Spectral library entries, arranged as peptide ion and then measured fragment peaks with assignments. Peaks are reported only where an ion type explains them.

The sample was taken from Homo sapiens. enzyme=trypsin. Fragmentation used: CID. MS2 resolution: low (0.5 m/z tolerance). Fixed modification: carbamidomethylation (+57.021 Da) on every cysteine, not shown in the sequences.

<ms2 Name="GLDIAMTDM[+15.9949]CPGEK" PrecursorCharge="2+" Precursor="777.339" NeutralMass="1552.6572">
<mz_array>430.3 470.4 572.3 583.5 590.3 692.5 702.5 852.4 953.6 954.6 1084.6 1085.6 1106.5 1124.6 1125.7 1155.6 1156.6</mz_array>
<intensity_array>81 25 30 43 58 42 28 49 61 28 100 60 22 53 42 62 30</intensity_array>
<ann>"y4" "b5" "y5-H2O" "b6-H2O" "y5" "y12++" "b7" "y7" "y8" "y8 13C" "y9" "y9 13C" "b10-H2O" "b10" "b10 13C" "y10" "y10 13C"</ann>
</ms2>
How sure: 99%